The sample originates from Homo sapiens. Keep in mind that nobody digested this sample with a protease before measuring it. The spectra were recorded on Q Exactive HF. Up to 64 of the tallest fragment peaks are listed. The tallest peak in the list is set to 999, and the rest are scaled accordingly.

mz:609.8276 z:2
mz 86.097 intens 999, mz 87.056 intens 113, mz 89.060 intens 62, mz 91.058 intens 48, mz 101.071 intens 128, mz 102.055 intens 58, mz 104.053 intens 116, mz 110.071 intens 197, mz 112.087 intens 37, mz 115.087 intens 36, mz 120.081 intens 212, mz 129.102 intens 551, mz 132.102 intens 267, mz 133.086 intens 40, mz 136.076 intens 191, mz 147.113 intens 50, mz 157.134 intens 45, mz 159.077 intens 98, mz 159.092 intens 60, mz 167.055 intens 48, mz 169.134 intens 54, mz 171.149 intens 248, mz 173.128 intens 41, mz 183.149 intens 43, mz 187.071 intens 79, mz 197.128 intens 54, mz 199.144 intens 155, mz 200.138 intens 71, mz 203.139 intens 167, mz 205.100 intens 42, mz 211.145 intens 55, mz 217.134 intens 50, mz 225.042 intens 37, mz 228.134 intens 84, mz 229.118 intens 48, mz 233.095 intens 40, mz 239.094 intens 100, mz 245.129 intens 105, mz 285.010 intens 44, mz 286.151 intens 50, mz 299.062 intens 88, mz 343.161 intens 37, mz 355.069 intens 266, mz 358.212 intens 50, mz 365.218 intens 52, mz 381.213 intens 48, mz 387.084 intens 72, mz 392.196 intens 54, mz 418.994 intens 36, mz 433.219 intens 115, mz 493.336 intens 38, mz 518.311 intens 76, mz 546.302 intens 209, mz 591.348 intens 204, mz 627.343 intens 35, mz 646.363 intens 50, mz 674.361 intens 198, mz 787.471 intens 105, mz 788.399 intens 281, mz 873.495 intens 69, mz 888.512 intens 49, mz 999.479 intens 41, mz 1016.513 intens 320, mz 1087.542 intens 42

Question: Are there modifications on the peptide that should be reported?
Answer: Nope.

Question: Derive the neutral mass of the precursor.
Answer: 1217.641 Da, the result of (m/z minus 1.00728) times 2.

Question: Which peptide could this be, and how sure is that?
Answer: REFLQNLDAL (confidence 0.99)

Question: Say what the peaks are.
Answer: immonium L/I at 86.097, immonium N at 87.056, immonium Q at 101.071, immonium E at 102.055, immonium R-NH3 at 112.087, immonium F at 120.081, y1 at 132.102, y2 at 203.139, b2 at 286.151, int NLD at 343.161, b3 at 433.219, a4 at 518.311, b4 at 546.302, a5 at 646.363, b5 at 674.361, b6 at 788.399, b8-NH3 at 999.479, b8 at 1016.513, b9 at 1087.542

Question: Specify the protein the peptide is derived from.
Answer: Guanylate cyclase soluble subunit beta-1 (GUCY1B1, Q02153), residues 95 to 104.

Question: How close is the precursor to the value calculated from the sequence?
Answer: Since the calculated m/z is 609.8275, the error works out to +0.2 ppm.

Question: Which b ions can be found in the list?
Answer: b2, b3, b4, b5, b6, b8 and b9.

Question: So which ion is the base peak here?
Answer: The peak at m/z 86.097 is immonium L/I: the immonium ion of leucine or isoleucine.